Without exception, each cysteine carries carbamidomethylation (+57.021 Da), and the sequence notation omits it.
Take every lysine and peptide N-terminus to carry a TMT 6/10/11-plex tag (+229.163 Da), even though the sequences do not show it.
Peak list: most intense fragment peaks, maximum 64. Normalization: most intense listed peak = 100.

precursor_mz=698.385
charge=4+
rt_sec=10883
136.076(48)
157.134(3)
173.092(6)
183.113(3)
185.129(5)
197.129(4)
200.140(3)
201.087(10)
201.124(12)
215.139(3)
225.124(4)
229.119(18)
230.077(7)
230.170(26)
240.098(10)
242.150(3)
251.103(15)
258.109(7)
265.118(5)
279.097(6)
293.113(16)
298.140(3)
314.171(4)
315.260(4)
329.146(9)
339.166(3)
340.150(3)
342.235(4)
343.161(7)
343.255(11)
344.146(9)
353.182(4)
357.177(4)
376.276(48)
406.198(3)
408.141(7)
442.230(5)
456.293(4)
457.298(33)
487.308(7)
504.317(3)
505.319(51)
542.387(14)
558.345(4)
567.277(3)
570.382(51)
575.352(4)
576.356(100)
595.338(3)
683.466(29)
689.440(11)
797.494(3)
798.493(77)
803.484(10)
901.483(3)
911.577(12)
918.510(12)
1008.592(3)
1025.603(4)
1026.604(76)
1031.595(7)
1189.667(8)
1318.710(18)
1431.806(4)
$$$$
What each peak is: y1 +K 376.276, y2 +E 505.319, y3 +A 576.356, y4 +I 689.440, y5 +N 803.484, y6 +D 918.510, y7 +L 1031.595, b1 +L 343.255, b2 +N 457.298, b3 +L 570.382, b4 +L 683.466, b5 +D 798.493, b6 +L 911.577, b7 +D 1026.604, b8 +Y 1189.667, b9 +E 1318.710, b10 +L 1431.806, y2-H2O 487.308, y3-H2O 558.345, y6-NH3 901.483, b7-H2O 1008.592, a1 315.260, a3 542.387, internal-LA-CO 157.134, internal-AE-CO 173.092, internal-LA 185.129, internal-AE 201.087, internal-LD-CO 201.124, internal-LD 229.119, internal-DN 230.077, internal-EQ-H2O 240.098, internal-QL 242.150, internal-DY-CO 251.103, internal-EQ 258.109, internal-YE-CO 265.118, internal-DY 279.097, internal-YE 293.113, internal-ELA 314.171, internal-AEQ 329.146, internal-LDN 343.161, internal-DLD 344.146, internal-QLD 357.177, internal-YEL 406.198, internal-DYE 408.141, internal-LAEQ 442.230, imm(Y) 136.076, intact tag 230.170
Peptide: LNLLDLDYELAEQLDNIAEK [0.99]
Monoisotopic mass: 2789.5104 Da
Backbone bonds with an ion: 17 of 19
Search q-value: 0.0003
Protein: Collagen alpha-3(VI) chain (COL6A3, P12111)
Measured neutral mass: 2789.511 Da

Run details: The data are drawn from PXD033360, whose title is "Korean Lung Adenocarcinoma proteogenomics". Material from Homo sapiens was analysed. Recorded for this sample: material: lung tissue; clinical group: never-smoker lung adenocarcinoma without EGFR or ALK alteration; extract: tryptic peptides, high-pH reversed-phase fraction, global proteome; fraction: 18. Cleavage enzyme: trypsin. Acquired on Q Exactive with HCD.